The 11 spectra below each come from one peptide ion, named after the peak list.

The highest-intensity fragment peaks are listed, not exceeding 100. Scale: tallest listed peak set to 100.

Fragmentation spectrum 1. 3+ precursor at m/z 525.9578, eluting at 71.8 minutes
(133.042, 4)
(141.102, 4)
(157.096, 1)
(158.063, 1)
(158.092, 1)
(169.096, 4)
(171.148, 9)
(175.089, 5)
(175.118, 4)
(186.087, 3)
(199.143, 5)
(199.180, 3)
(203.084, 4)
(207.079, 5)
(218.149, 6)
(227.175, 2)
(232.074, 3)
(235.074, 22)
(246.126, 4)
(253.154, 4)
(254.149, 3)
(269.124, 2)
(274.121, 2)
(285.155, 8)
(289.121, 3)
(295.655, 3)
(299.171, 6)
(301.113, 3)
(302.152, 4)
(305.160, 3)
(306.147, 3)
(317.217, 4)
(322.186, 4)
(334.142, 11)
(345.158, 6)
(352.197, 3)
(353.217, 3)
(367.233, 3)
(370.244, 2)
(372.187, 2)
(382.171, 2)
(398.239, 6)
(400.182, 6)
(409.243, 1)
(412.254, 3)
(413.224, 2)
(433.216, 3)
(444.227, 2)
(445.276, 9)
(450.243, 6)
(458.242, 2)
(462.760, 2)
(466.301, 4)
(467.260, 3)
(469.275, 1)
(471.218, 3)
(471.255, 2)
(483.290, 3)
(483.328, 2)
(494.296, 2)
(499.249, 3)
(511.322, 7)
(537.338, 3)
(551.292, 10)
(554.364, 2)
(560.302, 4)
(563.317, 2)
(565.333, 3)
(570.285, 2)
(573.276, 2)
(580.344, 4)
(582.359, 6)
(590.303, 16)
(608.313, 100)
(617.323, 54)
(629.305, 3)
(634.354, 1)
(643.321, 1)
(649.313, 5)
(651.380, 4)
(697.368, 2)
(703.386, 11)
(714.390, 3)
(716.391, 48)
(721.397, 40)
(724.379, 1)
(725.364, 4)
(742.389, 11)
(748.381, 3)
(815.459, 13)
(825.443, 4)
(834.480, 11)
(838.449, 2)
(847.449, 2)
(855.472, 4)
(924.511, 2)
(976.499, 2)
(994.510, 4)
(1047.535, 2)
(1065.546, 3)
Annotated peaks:
175.118: y1 +R
322.186: y2 +F
450.243: y3 +Q
551.292: y4 +T
608.313: y5 +G
721.397: y6 +I
834.480: y7 +L
994.510: y8 +C(+57.02)
1065.546: y9 +A
157.096: b2 +VG
285.155: b3 +Q
398.239: b4 +L
511.322: b5 +L
582.359: b6 +A
742.389: b7 +C(+57.02)
855.472: b8 +L
158.092: y1-17
305.160: y2-17
433.216: y3-17
590.303: y5-18
295.655: y5-18^2
703.386: y6-18
352.197: y6-18^2
976.499: y8-18
1047.535: y9-18
494.296: b5-17
565.333: b6-17
724.379: b7-18
725.364: b7-17
838.449: b8-17
370.244: a4
483.328: a5
554.364: a6
714.390: a7
186.087: internal-GQ
199.180: internal-LL-28
227.175: internal-LL
232.074: internal-AC(+57.02)
246.126: internal-C(+57.02)L-28
274.121: internal-C(+57.02)L
299.171: internal-GQL
345.158: internal-LAC(+57.02)
412.254: internal-GQLL
444.227: internal-C(+57.02)LIG
458.242: internal-LLAC(+57.02)
133.042: Imm-C(cam)
Suggested sequence: VGQLLAC(+57.02)LIGTQFR
Est. probability: 99%
Not ruled out: n/a
Modified residues: carbamidomethylation on C7 | Calculated monoisotopic mass: 1574.8603 Da | Precursor mass error: -5.5 ppm | Share of listed intensity explained: 51% | Backbone bonds with an ion: 12 of 13

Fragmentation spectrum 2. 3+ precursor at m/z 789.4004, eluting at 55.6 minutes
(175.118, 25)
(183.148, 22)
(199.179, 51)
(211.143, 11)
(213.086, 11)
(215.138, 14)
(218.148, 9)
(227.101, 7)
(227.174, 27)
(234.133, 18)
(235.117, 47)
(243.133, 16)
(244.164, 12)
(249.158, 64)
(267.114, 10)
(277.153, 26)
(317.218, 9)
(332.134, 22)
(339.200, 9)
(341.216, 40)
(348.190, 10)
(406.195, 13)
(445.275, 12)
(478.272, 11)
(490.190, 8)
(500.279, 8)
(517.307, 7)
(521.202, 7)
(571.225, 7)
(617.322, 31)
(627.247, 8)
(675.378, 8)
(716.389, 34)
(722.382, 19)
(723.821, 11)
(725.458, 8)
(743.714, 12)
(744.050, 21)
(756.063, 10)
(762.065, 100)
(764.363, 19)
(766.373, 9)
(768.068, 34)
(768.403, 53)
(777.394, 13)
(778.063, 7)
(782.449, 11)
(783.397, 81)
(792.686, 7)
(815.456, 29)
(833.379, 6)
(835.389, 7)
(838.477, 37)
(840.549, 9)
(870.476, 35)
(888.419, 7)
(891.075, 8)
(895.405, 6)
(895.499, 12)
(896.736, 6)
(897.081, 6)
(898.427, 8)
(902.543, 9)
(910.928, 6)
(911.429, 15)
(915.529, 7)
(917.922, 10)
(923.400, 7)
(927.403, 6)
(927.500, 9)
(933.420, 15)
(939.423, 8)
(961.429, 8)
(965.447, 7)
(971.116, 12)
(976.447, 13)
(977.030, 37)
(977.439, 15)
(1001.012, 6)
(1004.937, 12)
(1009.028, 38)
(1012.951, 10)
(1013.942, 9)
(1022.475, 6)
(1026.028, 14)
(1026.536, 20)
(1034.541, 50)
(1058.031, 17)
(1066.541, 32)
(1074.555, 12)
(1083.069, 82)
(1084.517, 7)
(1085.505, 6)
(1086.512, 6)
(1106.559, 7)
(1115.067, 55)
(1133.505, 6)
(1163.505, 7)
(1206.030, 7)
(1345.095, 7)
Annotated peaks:
175.118: y1 +R
902.543: y7
870.476: y14^2
927.500: y15^2 +N
1009.028: y16^2 +Y
1066.541: y17^2 +D
1115.067: y18^2 +P
743.714: y18^3
235.117: b2 +HP
627.247: b5 +DYN
725.458: y6-64
500.279: y8-18^2
838.477: y14-64^2
895.499: y15-64^2
977.030: y16-64^2
1034.541: y17-64^2
1058.031: y17-17^2
1083.069: y18-64^2
1106.559: y18-17^2
332.134: b3-18
723.821: b12-18^2
768.068: precursor-64^3
783.397: precursor-18^3
490.190: internal-PDYN
744.050: y18^3 iso1
768.403: precursor-64^3 iso1
Suggested sequence: HPDYNPQNIRNDIM(+15.99)LLQLR
Est. probability: 90%
Not ruled out: n/a
Modified residues: oxidation on M14 | Calculated monoisotopic mass: 2365.1961 Da | Precursor mass error: -7.1 ppm | Share of listed intensity explained: 42% | Backbone bonds with an ion: 7 of 18

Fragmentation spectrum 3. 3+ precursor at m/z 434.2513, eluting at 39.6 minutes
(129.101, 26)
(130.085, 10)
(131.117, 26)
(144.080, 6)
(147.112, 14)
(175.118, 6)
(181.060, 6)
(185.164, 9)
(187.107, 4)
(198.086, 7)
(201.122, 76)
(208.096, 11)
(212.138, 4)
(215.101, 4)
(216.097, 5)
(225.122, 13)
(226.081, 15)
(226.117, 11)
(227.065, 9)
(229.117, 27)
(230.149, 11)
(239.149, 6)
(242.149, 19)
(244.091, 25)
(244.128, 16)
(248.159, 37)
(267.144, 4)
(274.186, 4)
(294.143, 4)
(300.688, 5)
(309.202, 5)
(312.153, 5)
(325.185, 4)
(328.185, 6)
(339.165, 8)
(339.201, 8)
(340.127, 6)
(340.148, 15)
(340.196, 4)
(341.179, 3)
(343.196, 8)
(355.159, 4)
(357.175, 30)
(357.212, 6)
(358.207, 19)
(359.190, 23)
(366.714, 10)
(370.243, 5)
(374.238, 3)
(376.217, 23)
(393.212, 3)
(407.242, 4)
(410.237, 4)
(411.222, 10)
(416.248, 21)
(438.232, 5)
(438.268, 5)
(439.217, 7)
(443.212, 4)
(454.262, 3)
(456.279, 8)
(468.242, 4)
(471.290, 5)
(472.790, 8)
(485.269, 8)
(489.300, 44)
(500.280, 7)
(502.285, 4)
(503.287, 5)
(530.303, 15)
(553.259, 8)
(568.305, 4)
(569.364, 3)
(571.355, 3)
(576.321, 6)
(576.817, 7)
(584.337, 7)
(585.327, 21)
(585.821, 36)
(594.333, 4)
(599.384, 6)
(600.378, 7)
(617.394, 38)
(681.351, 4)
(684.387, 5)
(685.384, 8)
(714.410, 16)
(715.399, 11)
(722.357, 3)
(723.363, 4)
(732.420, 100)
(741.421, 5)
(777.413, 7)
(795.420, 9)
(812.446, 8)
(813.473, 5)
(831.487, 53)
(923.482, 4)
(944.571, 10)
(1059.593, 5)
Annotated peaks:
147.112: y1 +K
248.159: y2 +T
376.217: y3 +Q
489.300: y4 +L
617.394: y5 +K
309.202: y5^2
732.420: y6 +D
366.714: y6^2
831.487: y7 +V
416.248: y7^2
944.571: y8 +L
472.790: y8^2
1059.593: y9 +D
530.303: y9^2
594.333: y10^2 +Q
242.149: b2 +LQ
357.175: b3 +D
812.446: b7
129.101: y1-18
130.085: y1-17
230.149: y2-18
358.207: y3-18
359.190: y3-17
471.290: y4-18
599.384: y5-18
300.688: y5-17^2
714.410: y6-18
715.399: y6-17
813.473: y7-18
407.242: y7-18^2
585.327: y10-18^2
585.821: y10-17^2
225.122: b2-17
339.165: b3-18
340.148: b3-17
795.420: b7-17
454.262: b8-18^2
187.107: internal-VD-28
201.122: internal-DL-28
215.101: internal-VD
216.097: internal-QD-28
229.117: internal-DL
244.091: internal-QD
244.128: internal-DK
328.185: internal-DLV
343.196: internal-VDK
357.212: internal-DKL
370.243: internal-KLQ
443.212: internal-DLVD
456.279: internal-LVDK
485.269: internal-DKLQ
Suggested sequence: LQDLVDKLQTK
Est. probability: 99%
Not ruled out: n/a
Modified residues: none | Calculated monoisotopic mass: 1299.7398 Da | Precursor mass error: -5.9 ppm | Share of listed intensity explained: 75% | Backbone bonds with an ion: 10 of 10

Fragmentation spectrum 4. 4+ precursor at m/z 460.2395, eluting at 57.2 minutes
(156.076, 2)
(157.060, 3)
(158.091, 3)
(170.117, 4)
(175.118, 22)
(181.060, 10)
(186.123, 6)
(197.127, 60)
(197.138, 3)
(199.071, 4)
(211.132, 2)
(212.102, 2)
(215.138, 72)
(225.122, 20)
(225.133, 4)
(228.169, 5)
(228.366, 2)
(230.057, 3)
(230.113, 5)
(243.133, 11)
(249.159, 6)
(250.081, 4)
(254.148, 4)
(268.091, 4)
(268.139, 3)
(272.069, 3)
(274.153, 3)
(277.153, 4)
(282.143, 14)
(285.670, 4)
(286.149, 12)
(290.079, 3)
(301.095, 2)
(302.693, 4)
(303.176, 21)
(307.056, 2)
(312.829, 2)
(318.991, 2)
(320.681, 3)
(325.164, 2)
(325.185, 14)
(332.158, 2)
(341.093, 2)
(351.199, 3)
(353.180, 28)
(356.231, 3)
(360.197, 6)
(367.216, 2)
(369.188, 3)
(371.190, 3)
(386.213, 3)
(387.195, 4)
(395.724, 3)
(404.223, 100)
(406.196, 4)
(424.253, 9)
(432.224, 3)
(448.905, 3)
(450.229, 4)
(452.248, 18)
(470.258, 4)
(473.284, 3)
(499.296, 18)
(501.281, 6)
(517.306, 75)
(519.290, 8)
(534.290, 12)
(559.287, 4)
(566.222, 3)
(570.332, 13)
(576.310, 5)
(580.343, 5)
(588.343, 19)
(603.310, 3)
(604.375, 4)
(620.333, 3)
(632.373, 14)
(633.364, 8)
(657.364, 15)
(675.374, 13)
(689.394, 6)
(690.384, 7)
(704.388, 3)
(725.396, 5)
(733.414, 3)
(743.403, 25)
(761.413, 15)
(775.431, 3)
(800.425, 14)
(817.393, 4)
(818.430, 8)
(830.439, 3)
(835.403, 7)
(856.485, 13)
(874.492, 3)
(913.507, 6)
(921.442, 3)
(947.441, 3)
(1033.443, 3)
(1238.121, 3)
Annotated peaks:
175.118: y1 +R
303.176: y2 +Q
404.223: y3 +T
517.306: y4 +L
588.343: y5 +A
675.374: y6 +S
835.403: y7 +C(+57.02)
243.133: b2 +EI
371.190: b4 +GA
470.258: b5 +V
761.413: b7 +KY
874.492: b8 +L
158.091: y1-17
286.149: y2-17
386.213: y3-18
387.195: y3-17
499.296: y4-18
570.332: y5-18
285.670: y5-18^2
657.364: y6-18
817.393: y7-18
225.122: b2-18
282.143: b3-18
353.180: b4-18
452.248: b5-18
580.343: b6-18
743.403: b7-18
856.485: b8-18
215.138: a2
212.102: internal-TQ-18
228.169: internal-VK
230.113: internal-TQ
249.159: internal-YL-28
272.069: internal-EC(+57.02)-18
277.153: internal-YL
290.079: internal-EC(+57.02)
406.196: internal-YLE
534.290: internal-KYLE
566.222: internal-YLEC(+57.02)
Suggested sequence: EIGAVKYLEC(+57.02)SALTQR
Est. probability: 99%
Not ruled out: n/a
Modified residues: carbamidomethylation on C10 | Calculated monoisotopic mass: 1836.9404 Da | Precursor mass error: -6.2 ppm | Share of listed intensity explained: 65% | Backbone bonds with an ion: 12 of 15

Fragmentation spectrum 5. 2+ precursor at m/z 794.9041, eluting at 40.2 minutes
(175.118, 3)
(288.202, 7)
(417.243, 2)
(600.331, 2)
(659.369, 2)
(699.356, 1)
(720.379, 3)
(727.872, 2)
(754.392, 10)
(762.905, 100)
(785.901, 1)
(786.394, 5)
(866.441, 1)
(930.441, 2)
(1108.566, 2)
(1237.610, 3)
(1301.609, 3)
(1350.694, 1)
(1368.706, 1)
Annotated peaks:
175.118: y1 +R
288.202: y2 +L
417.243: y3 +E
659.369: y5 +IE
930.441: b8
1301.609: b11 +IEE
1368.706: y12-64
866.441: b8-64
1108.566: b10-64
1237.610: b11-64
1350.694: b12-64
762.905: precursor-64^2
785.901: precursor-18^2
786.394: precursor-17^2
Suggested sequence: RANLM(+15.99)QAEIEELR
Est. probability: 90%
Not ruled out: n/a
Modified residues: oxidation on M5 | Calculated monoisotopic mass: 1587.8039 Da | Precursor mass error: -6.4 ppm | Share of listed intensity explained: 89% | Backbone bonds with an ion: 4 of 12

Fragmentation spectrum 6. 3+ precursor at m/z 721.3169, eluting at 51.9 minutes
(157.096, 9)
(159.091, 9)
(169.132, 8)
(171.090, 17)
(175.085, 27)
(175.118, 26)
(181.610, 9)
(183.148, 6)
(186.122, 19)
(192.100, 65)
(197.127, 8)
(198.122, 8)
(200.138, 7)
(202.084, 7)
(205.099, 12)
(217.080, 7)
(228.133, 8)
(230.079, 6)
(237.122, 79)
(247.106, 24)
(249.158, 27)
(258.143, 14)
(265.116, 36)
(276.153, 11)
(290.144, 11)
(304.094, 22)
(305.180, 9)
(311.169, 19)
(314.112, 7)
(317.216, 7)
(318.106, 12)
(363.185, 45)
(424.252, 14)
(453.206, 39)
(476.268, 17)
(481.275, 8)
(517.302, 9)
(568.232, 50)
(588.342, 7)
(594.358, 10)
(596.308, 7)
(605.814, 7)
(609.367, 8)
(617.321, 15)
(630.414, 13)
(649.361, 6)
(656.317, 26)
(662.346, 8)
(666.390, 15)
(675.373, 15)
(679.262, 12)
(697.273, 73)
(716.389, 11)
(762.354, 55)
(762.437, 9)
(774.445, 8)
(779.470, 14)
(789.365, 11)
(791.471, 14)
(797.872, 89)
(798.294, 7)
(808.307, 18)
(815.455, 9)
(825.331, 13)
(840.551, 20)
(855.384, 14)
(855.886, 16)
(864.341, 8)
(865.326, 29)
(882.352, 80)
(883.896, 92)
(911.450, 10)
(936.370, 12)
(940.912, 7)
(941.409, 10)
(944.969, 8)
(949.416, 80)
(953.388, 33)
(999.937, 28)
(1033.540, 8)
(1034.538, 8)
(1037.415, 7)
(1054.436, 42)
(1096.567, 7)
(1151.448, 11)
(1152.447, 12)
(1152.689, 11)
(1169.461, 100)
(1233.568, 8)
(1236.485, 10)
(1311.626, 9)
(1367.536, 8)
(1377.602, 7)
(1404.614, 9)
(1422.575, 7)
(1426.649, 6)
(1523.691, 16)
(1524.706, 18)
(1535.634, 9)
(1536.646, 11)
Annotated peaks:
276.153: y2 +EK
363.185: y3 +S
476.268: y4 +L
662.346: y5 +W
1033.540: y8 +RSQ
1311.626: y10 +YD
656.317: y10^2
1426.649: y11 +D
1523.691: y12 +P
762.354: y12^2
797.872: y13^2 +A
855.384: y14^2 +D
883.896: y15^2 +G
949.416: y16^2 +M
999.937: y17^2 +T
265.116: b2 +YT
258.143: y2-18
789.365: y13-17^2
247.106: b2-18
237.122: a2
304.094: internal-MGD
159.091: Imm-W
855.886: y14^2 iso1
1034.538: y8 iso1
1524.706: y12 iso1
Suggested sequence: YTMGDAPDYDRSQWLSEK
Est. probability: 99%
Not ruled out: n/a
Modified residues: none | Calculated monoisotopic mass: 2160.9422 Da | Precursor mass error: -6.2 ppm | Share of listed intensity explained: 38% | Backbone bonds with an ion: 13 of 17

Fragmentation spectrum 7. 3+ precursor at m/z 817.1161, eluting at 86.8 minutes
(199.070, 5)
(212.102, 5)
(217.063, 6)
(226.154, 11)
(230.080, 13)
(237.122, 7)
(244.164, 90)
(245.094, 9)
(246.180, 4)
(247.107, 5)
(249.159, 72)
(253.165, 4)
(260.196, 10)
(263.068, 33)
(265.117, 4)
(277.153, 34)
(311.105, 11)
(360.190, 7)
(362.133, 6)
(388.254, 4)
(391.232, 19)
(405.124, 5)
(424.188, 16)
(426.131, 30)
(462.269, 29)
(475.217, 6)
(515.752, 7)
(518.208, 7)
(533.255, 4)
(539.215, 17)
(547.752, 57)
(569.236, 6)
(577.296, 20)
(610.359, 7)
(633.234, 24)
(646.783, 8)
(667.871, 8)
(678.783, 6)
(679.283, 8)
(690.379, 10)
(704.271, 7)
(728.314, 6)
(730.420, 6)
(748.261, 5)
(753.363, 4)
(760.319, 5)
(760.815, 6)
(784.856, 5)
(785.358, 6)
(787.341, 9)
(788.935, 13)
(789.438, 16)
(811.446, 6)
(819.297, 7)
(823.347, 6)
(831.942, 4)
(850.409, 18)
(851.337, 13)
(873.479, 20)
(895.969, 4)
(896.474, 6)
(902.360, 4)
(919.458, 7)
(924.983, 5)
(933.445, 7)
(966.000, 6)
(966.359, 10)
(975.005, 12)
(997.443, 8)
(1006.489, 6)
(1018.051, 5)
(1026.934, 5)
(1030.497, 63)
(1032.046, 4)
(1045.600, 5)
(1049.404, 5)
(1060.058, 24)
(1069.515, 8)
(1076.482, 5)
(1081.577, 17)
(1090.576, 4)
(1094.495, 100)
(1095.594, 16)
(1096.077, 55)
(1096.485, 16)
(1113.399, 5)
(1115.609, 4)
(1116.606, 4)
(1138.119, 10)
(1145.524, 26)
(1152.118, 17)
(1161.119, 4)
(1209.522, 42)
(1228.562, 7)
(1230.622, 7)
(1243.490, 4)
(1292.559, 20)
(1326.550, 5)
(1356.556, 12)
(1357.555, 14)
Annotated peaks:
260.196: y2 +IK
388.254: y4 +GA
610.359: y11^2
667.871: y12^2 +D
788.935: y14^2 +IE
1090.576: y19^2
873.479: b7
1115.609: b9 +IE
1230.622: b10 +D
831.942: b13^2 +RIY
895.969: b14^2 +Q
975.005: b16^2 +GT
1060.058: b18^2 +LG
1152.118: b20^2 +AI
1045.600: y10-18
1081.577: y19-18^2
253.165: b2-17
966.000: b16-18^2
811.446: precursor-17^3
789.438: y14^2 iso1
896.474: b14^2 iso1
1116.606: b9 iso1
Suggested sequence: LRDFLLDIEDRIYQGTLGAIK
Est. probability: 90%
Not ruled out: n/a
Modified residues: none | Calculated monoisotopic mass: 2448.3377 Da | Precursor mass error: -4.6 ppm | Share of listed intensity explained: 14% | Backbone bonds with an ion: 11 of 20

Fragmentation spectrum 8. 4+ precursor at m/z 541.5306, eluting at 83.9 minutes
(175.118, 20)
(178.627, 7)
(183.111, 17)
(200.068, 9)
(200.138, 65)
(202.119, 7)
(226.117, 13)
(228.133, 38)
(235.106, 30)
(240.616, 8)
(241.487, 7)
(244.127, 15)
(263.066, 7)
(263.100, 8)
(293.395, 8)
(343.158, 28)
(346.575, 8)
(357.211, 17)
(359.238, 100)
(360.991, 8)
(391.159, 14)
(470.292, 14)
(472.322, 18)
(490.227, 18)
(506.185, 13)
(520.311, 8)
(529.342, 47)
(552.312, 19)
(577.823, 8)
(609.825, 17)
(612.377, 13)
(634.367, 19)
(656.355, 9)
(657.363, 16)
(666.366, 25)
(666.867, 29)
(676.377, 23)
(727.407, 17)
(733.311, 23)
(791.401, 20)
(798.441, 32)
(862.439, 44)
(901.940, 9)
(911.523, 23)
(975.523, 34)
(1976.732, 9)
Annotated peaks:
175.118: y1 +R
359.238: y3 +AI
472.322: y4 +I
529.342: y5 +G
676.377: y6 +M(+15.99)
791.401: y7 +D
862.439: y8 +A
975.523: y9 +L
552.312: y10^2 +K
609.825: y11^2 +D
666.366: y12^2 +L
228.133: b2 +NL
343.158: b3 +D
490.227: b4 +F
733.311: b6 +QD
612.377: y6-64
727.407: y7-64
798.441: y8-64
911.523: y9-64
520.311: y10-64^2
577.823: y11-64^2
634.367: y12-64^2
657.363: y12-18^2
200.138: a2
235.106: internal-DF-28
244.127: internal-DK
263.066: internal-DM(+15.99)
263.100: internal-DF
357.211: internal-LDK
391.159: internal-DFQ
470.292: internal-LDKL
506.185: internal-DFQD
666.867: y12^2 iso1
Suggested sequence: NLDFQDVLDKLADM(+15.99)GIAIR
Est. probability: 99%
Not ruled out: n/a
Modified residues: oxidation on M14 | Calculated monoisotopic mass: 2162.1042 Da | Precursor mass error: -5.0 ppm | Share of listed intensity explained: 87% | Backbone bonds with an ion: 15 of 18

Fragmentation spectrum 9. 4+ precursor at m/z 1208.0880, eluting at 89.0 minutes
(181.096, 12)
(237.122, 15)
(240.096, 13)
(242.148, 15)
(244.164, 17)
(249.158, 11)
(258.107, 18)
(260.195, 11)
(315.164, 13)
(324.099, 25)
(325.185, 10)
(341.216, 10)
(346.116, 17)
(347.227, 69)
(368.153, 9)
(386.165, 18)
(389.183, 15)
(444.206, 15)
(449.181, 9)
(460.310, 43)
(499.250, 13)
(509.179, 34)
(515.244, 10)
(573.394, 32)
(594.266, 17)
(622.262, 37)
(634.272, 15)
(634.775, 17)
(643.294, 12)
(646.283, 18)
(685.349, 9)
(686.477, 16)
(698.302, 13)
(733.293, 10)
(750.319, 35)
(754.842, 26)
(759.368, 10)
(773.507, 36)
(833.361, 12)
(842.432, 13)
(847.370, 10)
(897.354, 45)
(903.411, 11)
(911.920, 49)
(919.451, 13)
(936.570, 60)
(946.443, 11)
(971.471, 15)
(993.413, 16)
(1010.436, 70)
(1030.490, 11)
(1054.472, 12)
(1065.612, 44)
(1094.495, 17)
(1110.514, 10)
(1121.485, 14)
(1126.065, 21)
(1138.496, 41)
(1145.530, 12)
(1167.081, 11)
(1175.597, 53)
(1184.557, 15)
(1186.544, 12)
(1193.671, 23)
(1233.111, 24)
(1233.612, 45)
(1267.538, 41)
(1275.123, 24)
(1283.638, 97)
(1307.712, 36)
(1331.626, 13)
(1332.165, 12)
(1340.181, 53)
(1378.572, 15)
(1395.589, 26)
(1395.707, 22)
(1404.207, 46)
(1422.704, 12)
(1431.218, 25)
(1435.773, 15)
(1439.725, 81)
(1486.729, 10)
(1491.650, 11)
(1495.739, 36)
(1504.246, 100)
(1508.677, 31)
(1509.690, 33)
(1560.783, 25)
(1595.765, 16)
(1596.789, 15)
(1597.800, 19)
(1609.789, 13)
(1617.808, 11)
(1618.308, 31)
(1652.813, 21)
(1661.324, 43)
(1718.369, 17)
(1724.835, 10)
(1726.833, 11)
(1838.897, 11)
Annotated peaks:
260.195: y2 +IK
347.227: y3 +S
460.310: y4 +L
573.394: y5 +L
686.477: y6 +L
773.507: y7 +S
936.570: y8 +Y
1065.612: y9 +E
1193.671: y10 +Q
1307.712: y11 +N
1435.773: y12 +Q
1724.835: y14 +EC(+57.02)
1126.065: y18^2
1175.597: y19^2 +V
1233.111: y20^2 +D
1283.638: y21^2 +T
1340.181: y22^2 +I
1404.207: y23^2 +Q
1439.725: y24^2 +A
1504.246: y25^2 +E
1560.783: y26^2 +L
1617.808: y27^2 +N
1661.324: y28^2 +S
324.099: b2 +YC(+57.02)
509.179: b4 +GQ
622.262: b5 +L
750.319: b6 +Q
897.354: b7 +M(+15.99)
1010.436: b8 +I
1138.496: b9 +Q
1267.538: b10 +E
1395.589: b11 +Q
1508.677: b12 +I
1167.081: y19-17^2
1275.123: y21-17^2
1431.218: y24-17^2
1495.739: y25-17^2
1652.813: y28-17^2
733.293: b6-17
833.361: b7-64
946.443: b8-64
993.413: b8-17
1378.572: b11-17
1491.650: b12-17
594.266: a5
240.096: internal-QE-18
242.148: internal-QL
258.107: internal-QE
315.164: internal-ISN
346.116: internal-C(+57.02)GQ
368.153: internal-QEQ-18
386.165: internal-QEQ
389.183: internal-LQM(+15.99)
444.206: internal-SNLE
499.250: internal-IQEQ
1233.612: y20^2 iso1
1509.690: b12 iso1
1618.308: y27^2 iso1
Suggested sequence: YC(+57.02)GQLQM(+15.99)IQEQISNLEAQITDVRQEIEC(+57.02)QNQEYSLLLSIK
Est. probability: 99%
Not ruled out: n/a
Modified residues: carbamidomethylation on C2, oxidation on M7 and carbamidomethylation on C28 | Calculated monoisotopic mass: 4828.3358 Da | Precursor mass error: -2.7 ppm | Share of listed intensity explained: 75% | Backbone bonds with an ion: 32 of 39

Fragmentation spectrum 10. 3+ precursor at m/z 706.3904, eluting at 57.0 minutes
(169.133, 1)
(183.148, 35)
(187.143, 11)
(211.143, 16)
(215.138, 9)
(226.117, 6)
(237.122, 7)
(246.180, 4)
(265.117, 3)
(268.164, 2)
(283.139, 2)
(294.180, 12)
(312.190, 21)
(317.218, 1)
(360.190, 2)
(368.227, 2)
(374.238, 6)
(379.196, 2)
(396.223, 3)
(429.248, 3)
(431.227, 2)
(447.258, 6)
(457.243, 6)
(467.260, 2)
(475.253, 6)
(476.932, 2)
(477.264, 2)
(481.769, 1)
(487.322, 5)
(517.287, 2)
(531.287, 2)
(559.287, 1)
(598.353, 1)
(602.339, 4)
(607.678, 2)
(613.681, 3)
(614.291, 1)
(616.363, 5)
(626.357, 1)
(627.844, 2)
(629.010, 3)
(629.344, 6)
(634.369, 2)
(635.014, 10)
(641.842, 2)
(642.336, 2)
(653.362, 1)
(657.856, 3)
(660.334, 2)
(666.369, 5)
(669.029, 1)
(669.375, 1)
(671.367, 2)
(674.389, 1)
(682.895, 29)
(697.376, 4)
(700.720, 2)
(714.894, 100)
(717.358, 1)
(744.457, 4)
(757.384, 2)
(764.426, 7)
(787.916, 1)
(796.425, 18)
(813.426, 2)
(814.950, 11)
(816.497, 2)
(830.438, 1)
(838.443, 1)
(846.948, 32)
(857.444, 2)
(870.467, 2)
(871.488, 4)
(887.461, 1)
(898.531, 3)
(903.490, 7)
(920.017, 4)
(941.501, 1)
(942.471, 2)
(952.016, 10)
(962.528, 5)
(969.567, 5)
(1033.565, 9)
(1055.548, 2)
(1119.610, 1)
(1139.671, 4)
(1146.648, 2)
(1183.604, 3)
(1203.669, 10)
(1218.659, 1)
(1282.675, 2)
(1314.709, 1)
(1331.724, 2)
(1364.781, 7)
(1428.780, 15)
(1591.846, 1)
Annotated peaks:
246.180: y2 +VK
317.218: y3 +A
374.238: y4 +G
487.322: y5 +I
616.363: y6 +E
744.457: y7 +K
962.528: y9 +M(+15.99)A
481.769: y9^2
1033.565: y10 +A
517.287: y10^2
1146.648: y11 +L
1203.669: y12 +G
602.339: y12^2
1331.724: y13 +Q
666.369: y13^2
1428.780: y14 +P
714.894: y14^2
1591.846: y15 +Y
796.425: y15^2
846.948: y16^2 +T
903.490: y17^2 +I
952.016: y18^2 +P
635.014: y18^3
215.138: b2 +LT
312.190: b3 +P
598.353: y6-18
898.531: y9-64
969.567: y10-64
1139.671: y12-64
1314.709: y13-17
634.369: y13-64^2
657.856: y13-17^2
1364.781: y14-64
682.895: y14-64^2
764.426: y15-64^2
787.916: y15-17^2
814.950: y16-64^2
838.443: y16-17^2
871.488: y17-64^2
920.017: y18-64^2
294.180: b3-18
671.367: b6-18
187.143: a2
700.720: precursor-17^3
183.148: internal-PI-28
211.143: internal-PI
226.117: internal-PQ
237.122: internal-TY-28
265.117: internal-TY
283.139: internal-PQG
396.223: internal-PQGL
467.260: internal-PQGLA
475.253: internal-PITY
614.291: internal-PQGLAM(+15.99)
Suggested sequence: LTPITYPQGLAM(+15.99)AKEIGAVK
Est. probability: 99%
Not ruled out: n/a
Modified residues: oxidation on M12 | Calculated monoisotopic mass: 2116.1602 Da | Precursor mass error: -5.1 ppm | Share of listed intensity explained: 84% | Backbone bonds with an ion: 16 of 19

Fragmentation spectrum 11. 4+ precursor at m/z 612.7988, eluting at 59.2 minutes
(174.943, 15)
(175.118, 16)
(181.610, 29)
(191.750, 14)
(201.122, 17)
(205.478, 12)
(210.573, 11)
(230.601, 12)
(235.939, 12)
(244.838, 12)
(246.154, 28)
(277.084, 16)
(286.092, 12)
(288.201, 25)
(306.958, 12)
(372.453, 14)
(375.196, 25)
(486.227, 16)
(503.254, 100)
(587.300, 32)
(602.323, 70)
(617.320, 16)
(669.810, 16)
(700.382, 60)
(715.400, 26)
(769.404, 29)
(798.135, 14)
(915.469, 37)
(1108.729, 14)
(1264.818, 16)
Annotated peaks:
175.118: y1 +R
246.154: y2 +A
375.196: y3 +E
503.254: y4 +Q
602.323: y5 +V
715.400: y6 +I
587.300: b5
700.382: b6 +I
915.469: b8 +SQ
486.227: y4-17
769.404: b7-18
201.122: internal-IS
277.084: internal-EM(+15.99)
Suggested sequence: KLETDISQIQGEM(+15.99)EDIVQEAR
Est. probability: 90%
Not ruled out: n/a
Modified residues: oxidation on M13 | Calculated monoisotopic mass: 2447.1850 Da | Precursor mass error: -7.7 ppm | Share of listed intensity explained: 65% | Backbone bonds with an ion: 9 of 20

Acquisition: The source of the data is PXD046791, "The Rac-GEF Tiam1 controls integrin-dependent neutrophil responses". The sample originates from Mus musculus. The study asks how the Rac-GEF Tiam1 controls neutrophil adhesion, migration and effector responses. Proteins binding nucleotide-free GST-Rac1-G15A were pulled down from fMLP-stimulated wild type and Tiam1 knockout mouse neutrophils and identified by mass spectrometry. Proteins were subjected to digestion with trypsin. Instrument and fragmentation method: Orbitrap Fusion Lumos, HCD.